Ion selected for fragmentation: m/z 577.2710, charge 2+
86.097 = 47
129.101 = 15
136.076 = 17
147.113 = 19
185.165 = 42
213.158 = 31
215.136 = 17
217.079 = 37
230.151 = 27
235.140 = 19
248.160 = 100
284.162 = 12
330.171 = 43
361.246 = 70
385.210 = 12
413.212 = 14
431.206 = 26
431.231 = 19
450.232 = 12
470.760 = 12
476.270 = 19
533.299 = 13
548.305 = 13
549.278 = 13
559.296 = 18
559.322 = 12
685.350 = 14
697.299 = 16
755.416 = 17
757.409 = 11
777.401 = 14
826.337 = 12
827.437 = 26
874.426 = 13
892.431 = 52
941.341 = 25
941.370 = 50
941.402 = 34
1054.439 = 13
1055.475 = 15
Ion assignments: [(86.10, "Imm-L/I"), (129.10, "y1-H2O"), (136.08, "Imm-Y"), (147.11, "y1"), (185.17, "a2"), (213.16, "b2"), (697.30, "y5"), (826.34, "y6"), (941.37, "y7"), (1054.44, "y8")]
Proposed peptides:
1. VLDEYEEEK [0.90]
PTMs: none | Formula: C50H76N10O21 | Error: +7.6 ppm | Share of listed intensity explained: 26% | Taxon: Homo sapiens | Neutral mass: 1152.527 Da

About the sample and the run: This sample is of Homo sapiens origin. The sample: material: induced pluripotent stem cells; strain: 32R1-P32. Proteolysis was carried out with trypsin. MS/MS acquired on TripleTOF 5600.